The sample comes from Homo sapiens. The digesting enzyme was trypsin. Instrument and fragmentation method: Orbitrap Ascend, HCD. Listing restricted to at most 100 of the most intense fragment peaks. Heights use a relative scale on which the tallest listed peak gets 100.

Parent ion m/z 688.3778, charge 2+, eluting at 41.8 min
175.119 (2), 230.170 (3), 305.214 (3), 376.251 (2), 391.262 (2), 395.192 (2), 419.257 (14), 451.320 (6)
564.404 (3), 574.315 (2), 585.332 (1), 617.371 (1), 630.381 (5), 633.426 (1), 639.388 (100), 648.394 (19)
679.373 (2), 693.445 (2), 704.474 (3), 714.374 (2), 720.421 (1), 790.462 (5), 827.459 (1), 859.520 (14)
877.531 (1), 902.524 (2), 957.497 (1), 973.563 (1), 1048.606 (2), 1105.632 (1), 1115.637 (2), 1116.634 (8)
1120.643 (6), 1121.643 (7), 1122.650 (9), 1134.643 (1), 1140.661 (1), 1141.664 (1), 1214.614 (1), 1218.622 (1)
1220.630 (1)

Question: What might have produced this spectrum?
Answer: (tmtpro)-GGS(ph)PEIK(tmtpro)
Assignment confidence: fairly high

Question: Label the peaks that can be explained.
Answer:
305.214,intact tag
391.262,a2
419.257,b2
451.320,y1
564.404,y2
585.332,b4-H3PO4
639.388,p-H3PO4^2
679.373,p-H2O^2
693.445,y3
714.374,b5-H3PO4
827.459,b6-H3PO4
859.520,y5-H3PO4
957.497,y5

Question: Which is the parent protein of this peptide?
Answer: Titin (TTN, Q8WZ42), residues 8257 to 8263 (other genes whose proteins hold it: 1).

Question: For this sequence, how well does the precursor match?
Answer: The theoretical m/z is 688.3775, which gives an error of +0.4 ppm.

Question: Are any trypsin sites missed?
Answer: Zero missed sites.